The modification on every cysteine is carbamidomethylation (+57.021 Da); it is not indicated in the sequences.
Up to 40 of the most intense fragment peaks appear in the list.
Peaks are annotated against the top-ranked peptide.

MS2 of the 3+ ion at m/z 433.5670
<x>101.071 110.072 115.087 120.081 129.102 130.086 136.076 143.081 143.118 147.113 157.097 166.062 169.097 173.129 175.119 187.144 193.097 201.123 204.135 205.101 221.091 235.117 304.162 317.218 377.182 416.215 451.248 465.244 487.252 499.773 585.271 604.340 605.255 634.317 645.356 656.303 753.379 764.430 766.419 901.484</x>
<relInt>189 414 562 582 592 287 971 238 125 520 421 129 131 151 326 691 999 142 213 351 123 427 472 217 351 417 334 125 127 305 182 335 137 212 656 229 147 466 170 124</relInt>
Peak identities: 129.102: y1-H2O, 120.081: imm F, 115.087: a2, 147.113: y1, 764.430: y7, 110.072: imm H, 451.248: y8 2+, 499.773: y9 2+, 130.086: y1-NH3, 143.081: b2, 465.244: y4, 901.484: y8
Candidate peptides:
- AASAPHSIVNGFK, probability 99%
Formula: C58H91N17O17 | Matched intensity: 33% | Cleavages seen: 6 of 12 | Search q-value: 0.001 | Neutral mass: 1297.679 Da | Cleavage: one end was not made by the enzyme | Order not fixed by the main ion series: S3-A4, S7-V9, N10-F12

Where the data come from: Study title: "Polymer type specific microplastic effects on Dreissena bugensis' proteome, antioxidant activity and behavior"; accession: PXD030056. This sample is of Dreissena rostriformis bugensis origin. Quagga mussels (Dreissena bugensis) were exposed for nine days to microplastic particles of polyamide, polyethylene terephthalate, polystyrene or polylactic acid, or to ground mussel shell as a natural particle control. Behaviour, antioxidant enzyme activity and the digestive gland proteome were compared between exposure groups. Conditions of this sample: material: digestive gland. Peptides were generated by digestion with trypsin. The mass spectrometer was Q Exactive HF-X.